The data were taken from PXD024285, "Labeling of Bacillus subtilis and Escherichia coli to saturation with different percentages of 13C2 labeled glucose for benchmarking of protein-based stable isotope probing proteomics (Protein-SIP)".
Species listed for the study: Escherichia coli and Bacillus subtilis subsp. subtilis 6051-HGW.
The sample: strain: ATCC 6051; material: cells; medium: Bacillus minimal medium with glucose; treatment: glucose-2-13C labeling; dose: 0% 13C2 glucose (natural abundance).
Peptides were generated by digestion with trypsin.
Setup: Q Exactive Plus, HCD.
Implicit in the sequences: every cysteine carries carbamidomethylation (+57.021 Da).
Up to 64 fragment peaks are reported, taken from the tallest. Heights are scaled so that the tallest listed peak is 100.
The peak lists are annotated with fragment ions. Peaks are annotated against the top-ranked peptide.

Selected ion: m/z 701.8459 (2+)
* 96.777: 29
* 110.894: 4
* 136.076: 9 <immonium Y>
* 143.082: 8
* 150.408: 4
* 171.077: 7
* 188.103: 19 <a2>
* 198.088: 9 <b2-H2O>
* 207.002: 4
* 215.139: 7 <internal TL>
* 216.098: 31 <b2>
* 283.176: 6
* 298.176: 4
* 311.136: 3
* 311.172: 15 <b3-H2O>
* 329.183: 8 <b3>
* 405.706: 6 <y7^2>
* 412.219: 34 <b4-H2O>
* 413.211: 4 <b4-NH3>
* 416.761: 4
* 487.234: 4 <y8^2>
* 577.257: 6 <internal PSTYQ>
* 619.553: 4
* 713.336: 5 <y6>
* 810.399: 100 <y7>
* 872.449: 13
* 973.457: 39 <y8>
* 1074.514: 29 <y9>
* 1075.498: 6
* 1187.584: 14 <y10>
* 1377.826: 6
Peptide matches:
#1 NTLTYPSTYQSK - 0.90
Mass error: -0.3 ppm
Matched intensity: 77%
Protein match: Flagellar hook-associated protein 2 (fliD, P39738)
Location: 63-74
Precursor neutral mass: 1401.677 Da
Residues whose order the peaks leave open: N1-T2, S7-K12